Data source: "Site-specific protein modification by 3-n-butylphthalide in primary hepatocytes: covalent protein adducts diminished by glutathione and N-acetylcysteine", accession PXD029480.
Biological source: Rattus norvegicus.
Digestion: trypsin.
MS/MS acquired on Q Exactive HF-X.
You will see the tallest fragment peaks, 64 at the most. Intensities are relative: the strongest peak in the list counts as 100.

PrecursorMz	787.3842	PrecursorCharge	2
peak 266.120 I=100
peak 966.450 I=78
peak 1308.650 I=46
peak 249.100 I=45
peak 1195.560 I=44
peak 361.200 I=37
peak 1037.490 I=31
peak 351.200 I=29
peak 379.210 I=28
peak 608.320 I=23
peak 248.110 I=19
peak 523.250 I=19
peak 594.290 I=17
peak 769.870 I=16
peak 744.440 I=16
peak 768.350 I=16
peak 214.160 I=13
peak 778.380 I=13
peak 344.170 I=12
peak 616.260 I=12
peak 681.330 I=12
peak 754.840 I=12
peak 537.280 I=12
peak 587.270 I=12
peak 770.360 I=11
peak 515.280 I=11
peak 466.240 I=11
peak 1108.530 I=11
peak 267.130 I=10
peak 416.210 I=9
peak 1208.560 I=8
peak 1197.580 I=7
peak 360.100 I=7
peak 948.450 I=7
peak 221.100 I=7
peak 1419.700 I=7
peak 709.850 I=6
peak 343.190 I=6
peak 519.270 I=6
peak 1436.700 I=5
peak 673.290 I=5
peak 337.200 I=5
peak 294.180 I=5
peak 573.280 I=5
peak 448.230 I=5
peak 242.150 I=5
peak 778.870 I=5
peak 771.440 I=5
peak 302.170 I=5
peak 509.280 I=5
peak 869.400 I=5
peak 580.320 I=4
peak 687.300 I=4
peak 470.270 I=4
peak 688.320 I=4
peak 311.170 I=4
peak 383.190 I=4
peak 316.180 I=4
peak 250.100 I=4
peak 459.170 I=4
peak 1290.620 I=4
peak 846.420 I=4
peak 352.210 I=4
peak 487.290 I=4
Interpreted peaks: 294.180 (y2 +FK), 351.200 (y3 +G), 523.250 (y5 +GD), 594.290 (y6 +A), 681.330 (y7 +S), 768.350 (y8 +S), 869.400 (y9 +T), 966.450 (y10 +P), 1037.490 (y11 +A), 1195.560 (y13 +SA), 1308.650 (y14 +I), 1436.700 (y15 +Q), 266.120 (b2 +HQ), 379.210 (b3 +I), 466.240 (b4 +S), 537.280 (b5 +A), 608.320 (b6 +A), 1108.530 (b12), 948.450 (y10-H2O), 1290.620 (y14-H2O), 1419.700 (y15-NH3), 709.850 (y15-H2O(2+)), 248.110 (b2-H2O), 249.100 (b2-NH3), 361.200 (b3-H2O), 448.230 (b4-H2O), 519.270 (b5-H2O), 509.280 (a5), 580.320 (a6), 778.380 (precursor-H2O(2+)), 778.870 (precursor-NH3(2+)), 242.150 (internal-QI)
Leading candidate: HQISAAPTSSAGDGFK
Certainty: 0.99
Modifications: none; Theoretical neutral mass: 1572.7532 Da; Mass error: +0.4 ppm; Specificity: one end was not made by the enzyme; Stretches of unproven order: F15-K16